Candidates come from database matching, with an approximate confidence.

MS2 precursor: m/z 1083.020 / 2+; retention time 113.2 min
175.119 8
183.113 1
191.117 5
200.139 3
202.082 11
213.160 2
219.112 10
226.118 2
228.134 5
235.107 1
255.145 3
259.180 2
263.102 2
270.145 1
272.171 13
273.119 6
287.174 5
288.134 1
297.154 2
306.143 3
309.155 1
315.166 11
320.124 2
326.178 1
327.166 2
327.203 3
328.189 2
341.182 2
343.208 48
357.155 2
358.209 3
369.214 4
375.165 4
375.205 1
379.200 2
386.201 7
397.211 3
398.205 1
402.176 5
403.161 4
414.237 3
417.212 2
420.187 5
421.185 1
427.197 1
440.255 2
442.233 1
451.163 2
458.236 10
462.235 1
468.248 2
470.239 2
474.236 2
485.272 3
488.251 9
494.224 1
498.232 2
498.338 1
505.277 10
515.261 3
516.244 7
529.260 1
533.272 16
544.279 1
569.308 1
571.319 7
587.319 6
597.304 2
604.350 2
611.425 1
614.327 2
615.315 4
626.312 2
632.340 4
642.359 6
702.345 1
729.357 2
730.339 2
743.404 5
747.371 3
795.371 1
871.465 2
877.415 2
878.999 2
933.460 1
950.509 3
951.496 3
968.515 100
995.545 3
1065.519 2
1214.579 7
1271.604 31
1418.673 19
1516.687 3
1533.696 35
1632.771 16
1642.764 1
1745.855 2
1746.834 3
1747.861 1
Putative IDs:
* FASNLVDFGMDPQTAIDAPR (confident)
PTMs: none | Formula: C95H145N25O31S | Intensity explained: 83% | Cleavages seen: 17 of 19 | Protein match: Gamma-glutamyltranspeptidase, putative (SPO3411, Q5LN01) | Protein's organism: Ruegeria pomeroyi | Neutral mass: 2164.025 Da | Order taken from the database: F1-A2, M10-D11
Identified fragments: 175.119: y1 | 191.117: a2 | 200.139: NL-CO internal | 202.082: SN internal | 213.160: LV internal | 219.112: b2 | 226.118: PQ internal | 228.134: NL internal | 235.107: DF-CO internal | 255.145: y2-NH3 | 263.102: DF internal | 272.171: y2 | 273.119: ASN internal | 288.134: b3-H2O | 297.154: SNL-H2O internal | 306.143: b3 | 309.155: PQT-H2O internal | 315.166: SNL internal | 320.124: DFG internal | 327.166: PQT internal | 327.203: NLV internal | 328.189: LVD internal | 343.208: y3 | 386.201: ASNL internal | 397.211: IDAP internal | 398.205: PQTA internal | 402.176: b4-H2O | 403.161: b4-NH3 | 414.237: SNLV internal | 420.187: b4 | 451.163: DFGM internal | 458.236: y4 | 505.277: a5 | 515.261: b5-H2O | 516.244: b5-NH3 | 533.272: b5 | 571.319: y5 | 614.327: b6-H2O | 615.315: b6-NH3 | 626.312: PQTAID internal | 632.340: b6 | 642.359: y6 | 729.357: b7-H2O | 730.339: b7-NH3 | 743.404: y7 | 747.371: b7 | 871.465: y8 | 877.415: b8-NH3 | 950.509: y9-H2O | 951.496: y9-NH3 | 968.515: y9 | 1214.579: y11 | 1271.604: y12 | 1418.673: y13 | 1533.696: y14 | 1632.771: y15 | 1745.855: y16

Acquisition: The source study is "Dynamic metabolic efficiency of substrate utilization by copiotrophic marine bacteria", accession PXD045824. The study's record names Alteromonas macleodii and Ruegeria pomeroyi DSS-3. The sample: strain: DSS-3; material: cells; medium: glucose + acetate. Proteolytic enzyme: trypsin. Run on Orbitrap Fusion.